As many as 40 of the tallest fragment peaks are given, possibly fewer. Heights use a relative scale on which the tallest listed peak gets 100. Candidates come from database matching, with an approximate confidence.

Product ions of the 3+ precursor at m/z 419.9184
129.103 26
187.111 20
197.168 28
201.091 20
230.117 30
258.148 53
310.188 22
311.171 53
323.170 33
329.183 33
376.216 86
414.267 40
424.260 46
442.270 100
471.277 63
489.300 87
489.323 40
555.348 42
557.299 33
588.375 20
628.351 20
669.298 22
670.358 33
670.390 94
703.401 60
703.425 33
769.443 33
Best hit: AEKLIDLLQSK 99%
Formula: C56H100N14O18
Calculated mass: 1256.7340 Da
Error: -0.5 ppm
Backbone bonds with an ion: 5 of 10
Source protein: Uncharacterized protein YahJ (yahJ, P77554)
Residues: 166-176
Species: Escherichia coli
Observed mass: 1256.733 Da
Assigned peaks: y5 588.375; y6 703.401; b2 201.091; b3 329.183; b4 442.270; b5 555.348; b6 670.390; y1-H2O 129.103; b3-H2O 311.171; b4-H2O 424.260

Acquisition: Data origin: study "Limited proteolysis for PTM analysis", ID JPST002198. Protein cleavage by trypsin. For these measurements the instrument was TripleTOF 5600.